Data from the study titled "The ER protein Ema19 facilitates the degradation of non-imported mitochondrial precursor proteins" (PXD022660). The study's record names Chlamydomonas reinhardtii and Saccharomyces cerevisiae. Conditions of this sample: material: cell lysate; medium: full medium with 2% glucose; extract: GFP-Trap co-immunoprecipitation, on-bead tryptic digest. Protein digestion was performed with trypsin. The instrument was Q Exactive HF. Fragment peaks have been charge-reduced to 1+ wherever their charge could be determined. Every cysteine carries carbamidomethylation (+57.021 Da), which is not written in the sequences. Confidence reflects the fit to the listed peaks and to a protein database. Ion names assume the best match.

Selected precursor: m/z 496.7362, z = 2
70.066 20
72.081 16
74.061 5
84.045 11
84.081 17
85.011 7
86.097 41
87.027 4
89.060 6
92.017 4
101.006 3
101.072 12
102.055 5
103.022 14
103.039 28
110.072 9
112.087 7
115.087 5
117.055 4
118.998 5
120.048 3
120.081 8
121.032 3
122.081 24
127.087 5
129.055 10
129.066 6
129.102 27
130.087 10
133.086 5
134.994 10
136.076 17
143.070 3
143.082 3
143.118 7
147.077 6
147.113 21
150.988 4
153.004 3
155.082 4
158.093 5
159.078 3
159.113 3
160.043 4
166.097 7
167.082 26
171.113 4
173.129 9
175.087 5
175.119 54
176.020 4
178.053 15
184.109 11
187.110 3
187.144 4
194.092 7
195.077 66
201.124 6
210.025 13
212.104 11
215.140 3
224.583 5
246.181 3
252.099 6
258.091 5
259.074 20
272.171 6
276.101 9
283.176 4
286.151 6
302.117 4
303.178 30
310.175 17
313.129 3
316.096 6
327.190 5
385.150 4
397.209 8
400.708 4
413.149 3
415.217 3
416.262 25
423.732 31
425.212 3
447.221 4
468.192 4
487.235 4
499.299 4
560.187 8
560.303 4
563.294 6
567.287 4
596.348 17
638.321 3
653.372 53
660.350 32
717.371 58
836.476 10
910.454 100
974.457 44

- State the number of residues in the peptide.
  The peptide has 8 residues.

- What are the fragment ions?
  immonium P 70.066; immonium Q-NH3 84.045; immonium L/I 86.097; a1 101.072; immonium R-NH3 112.087; y1-NH3 158.093; y1 175.119; b2-CH4SO 212.104; b2-H2O 258.091; b2-NH3 259.074; b2 276.101; y2-NH3 286.151; internal-M(ox)GP 302.117; y2 303.178; b3-NH3 316.096; b4-NH3 413.149; y3 416.262; y4-CH4SO 499.299; b5-NH3 560.187; y4 563.294; y5-CH4SO 596.348; y6-CH4SO 653.372; y5 660.350; y6 717.371

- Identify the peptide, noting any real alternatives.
  1. QM(ox)GPM(ox)IQR: very strong